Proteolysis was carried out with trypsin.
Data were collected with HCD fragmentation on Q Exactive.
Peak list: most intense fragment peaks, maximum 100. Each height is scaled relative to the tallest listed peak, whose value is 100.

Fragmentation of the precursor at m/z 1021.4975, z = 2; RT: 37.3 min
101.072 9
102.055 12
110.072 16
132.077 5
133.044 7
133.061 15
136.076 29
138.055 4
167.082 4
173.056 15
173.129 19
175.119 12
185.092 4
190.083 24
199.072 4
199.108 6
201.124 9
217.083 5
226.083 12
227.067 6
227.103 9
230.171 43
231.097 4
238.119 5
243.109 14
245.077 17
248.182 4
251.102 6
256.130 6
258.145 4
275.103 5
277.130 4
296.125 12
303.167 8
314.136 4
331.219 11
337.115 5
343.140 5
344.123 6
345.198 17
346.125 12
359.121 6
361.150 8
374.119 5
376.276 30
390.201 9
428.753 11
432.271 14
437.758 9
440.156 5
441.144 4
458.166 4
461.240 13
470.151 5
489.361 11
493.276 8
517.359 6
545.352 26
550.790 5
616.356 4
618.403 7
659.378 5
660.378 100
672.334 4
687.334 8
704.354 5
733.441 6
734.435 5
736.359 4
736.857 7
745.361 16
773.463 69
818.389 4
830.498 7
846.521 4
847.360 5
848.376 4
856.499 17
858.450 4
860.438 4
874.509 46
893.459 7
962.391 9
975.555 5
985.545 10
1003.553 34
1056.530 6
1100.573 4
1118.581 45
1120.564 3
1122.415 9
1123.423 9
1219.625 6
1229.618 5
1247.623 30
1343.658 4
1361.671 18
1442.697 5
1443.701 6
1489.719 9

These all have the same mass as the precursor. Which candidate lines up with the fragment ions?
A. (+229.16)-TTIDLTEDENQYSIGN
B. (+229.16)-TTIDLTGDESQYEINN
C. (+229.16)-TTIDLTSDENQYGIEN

Which one? A, (+229.16)-TTIDLTEDENQYSIGN.

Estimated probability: 0.99
Assigned peaks: [(133.061, "y_1"), (190.083, "y_2"), (303.167, "y_3"), (390.201, "y_4"), (331.219, "b_1"), (432.271, "b_2"), (545.352, "b_3"), (660.378, "b_4"), (773.463, "b_5"), (874.509, "b_6"), (1003.553, "b_7"), (1118.581, "b_8"), (1247.623, "b_9"), (1361.671, "b_10"), (1489.719, "b_11"), (173.056, "y_2-NH3"), (856.499, "b_6-H2O"), (985.545, "b_7-H2O"), (1100.573, "b_8-H2O"), (1229.618, "b_9-H2O"), (1343.658, "b_10-H2O"), (517.359, "a_3"), (846.521, "a_6"), (975.555, "a_7"), (1219.625, "a_9"), (173.129, "SI-CO internal"), (201.124, "SI internal"), (217.083, "ED-CO internal"), (227.067, "ED-H2O internal"), (231.097, "TE internal"), (243.109, "NQ internal"), (245.077, "ED internal"), (251.102, "YS internal"), (258.145, "SIG internal"), (346.125, "TED internal"), (359.121, "DEN internal"), (374.119, "EDE internal"), (101.072, "immonium Q"), (102.055, "immonium E"), (136.076, "immonium Y"), (230.171, "cleaved tag")]